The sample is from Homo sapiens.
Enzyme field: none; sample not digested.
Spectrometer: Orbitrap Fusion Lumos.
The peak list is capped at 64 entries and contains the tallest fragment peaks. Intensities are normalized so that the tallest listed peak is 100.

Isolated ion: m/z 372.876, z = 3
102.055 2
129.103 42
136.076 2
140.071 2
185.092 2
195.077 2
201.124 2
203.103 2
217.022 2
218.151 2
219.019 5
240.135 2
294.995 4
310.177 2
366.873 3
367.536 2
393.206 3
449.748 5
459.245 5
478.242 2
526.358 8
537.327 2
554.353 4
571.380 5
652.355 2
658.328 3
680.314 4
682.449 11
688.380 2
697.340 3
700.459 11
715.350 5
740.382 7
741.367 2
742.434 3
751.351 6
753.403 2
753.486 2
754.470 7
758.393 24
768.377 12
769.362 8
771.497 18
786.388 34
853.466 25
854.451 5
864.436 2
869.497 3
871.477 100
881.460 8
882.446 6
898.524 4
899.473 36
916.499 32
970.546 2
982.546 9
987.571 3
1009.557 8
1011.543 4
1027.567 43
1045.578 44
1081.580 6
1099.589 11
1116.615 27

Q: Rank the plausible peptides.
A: ETDRRGALKA [secure]

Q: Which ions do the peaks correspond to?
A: 102.06 a1, 201.12 y2-NH3, 203.10 a2, 218.15 y2, 366.87 p-H2O(3+), 658.33 b5, 697.34 b6-H2O, 715.35 b6, 754.47 y7-NH3, 758.39 a7, 768.38 b7-H2O, 769.36 b7-NH3, 771.50 y7, 786.39 b7, 869.50 y8-NH3, 871.48 a8, 881.46 b8-H2O, 882.45 b8-NH3, 899.47 b8, 970.55 y9-NH3, 987.57 y9, 1009.56 b9-H2O, 1027.57 b9, 1116.62 p

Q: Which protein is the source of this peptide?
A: Targeting protein for Xklp2 (TPX2, Q9ULW0), residues 596 to 605.